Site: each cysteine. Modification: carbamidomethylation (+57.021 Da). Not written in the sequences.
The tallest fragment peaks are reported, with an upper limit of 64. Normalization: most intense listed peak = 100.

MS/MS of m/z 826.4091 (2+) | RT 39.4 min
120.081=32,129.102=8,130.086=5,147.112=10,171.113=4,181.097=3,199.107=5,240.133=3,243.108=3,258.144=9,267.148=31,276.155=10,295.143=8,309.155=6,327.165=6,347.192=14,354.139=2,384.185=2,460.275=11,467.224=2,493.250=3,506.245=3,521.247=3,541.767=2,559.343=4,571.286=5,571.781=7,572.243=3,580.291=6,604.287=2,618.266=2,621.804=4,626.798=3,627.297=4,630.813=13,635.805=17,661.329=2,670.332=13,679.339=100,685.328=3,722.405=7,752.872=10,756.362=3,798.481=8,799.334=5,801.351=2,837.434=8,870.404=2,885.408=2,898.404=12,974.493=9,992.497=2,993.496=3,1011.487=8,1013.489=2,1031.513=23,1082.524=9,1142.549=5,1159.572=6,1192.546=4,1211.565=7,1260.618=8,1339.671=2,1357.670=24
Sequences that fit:
#1 FFPTQGHDYVLAEK	99%
Modifications: none; Formula: C78H110N18O22; Theoretical neutral mass: 1650.8042 Da; Error: -0.3 ppm; Matched intensity: 78%; Bonds covered: 13 of 13; Residues whose order the peaks leave open: none
Marked peaks: 679.339: y12++ | 120.081: Imm-F | 267.148: a2 | 1357.670: y12 | 1031.513: y9 | 347.192: y3 | 630.813: y11++ | 670.332: y12-H2O++ | 460.275: y4 | 147.112: y1 | 752.872: y13++ | 276.155: y2 | 258.144: y2-H2O | 974.493: y8 | 295.143: b2 | 1260.618: y11 | 129.102: y1-H2O | 837.434: y7 | 722.405: y6 | 571.781: y10-NH3++ | 580.291: y10++ | 309.155: int(PTQ-H2O) | 327.165: int(PTQ) | 1159.572: y10 | 199.107: int(PT) | 571.286: y10-H2O++ | 1142.549: y10-NH3 | 130.086: y1-NH3 | 171.113: int(PT-CO) | 621.804: y11-H2O++ | 1192.546: b10 | 559.343: y5 | 521.247: int(PTQGH) | 181.097: int(PT-H2O) | 1339.671: y12-H2O | 384.185: int(PTQG)

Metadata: organism=Homo sapiens. Precursor fragmentation: HCD.